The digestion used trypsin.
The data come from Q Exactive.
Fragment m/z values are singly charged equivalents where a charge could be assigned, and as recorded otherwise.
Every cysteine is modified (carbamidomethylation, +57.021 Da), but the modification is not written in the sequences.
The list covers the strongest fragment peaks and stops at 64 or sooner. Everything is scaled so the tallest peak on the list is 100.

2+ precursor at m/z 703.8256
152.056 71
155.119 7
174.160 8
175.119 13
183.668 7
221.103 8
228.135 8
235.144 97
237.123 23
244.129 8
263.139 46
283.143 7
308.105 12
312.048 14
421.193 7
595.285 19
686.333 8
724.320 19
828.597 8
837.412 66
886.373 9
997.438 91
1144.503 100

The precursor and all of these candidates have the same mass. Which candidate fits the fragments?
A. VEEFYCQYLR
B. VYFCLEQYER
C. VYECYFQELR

Option B: VYFCLEQYER. Ion matches (b and y): 1 for A, 7 for B and 3 for C.

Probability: 99%
Assignments:
mz,ion
175.12,y1 +R
595.29,y4 +QYE
724.32,y5 +E
837.41,y6 +L
997.44,y7 +C
1144.50,y8 +F
263.14,b2 +VY
235.14,a2
308.11,int FC
421.19,int FCL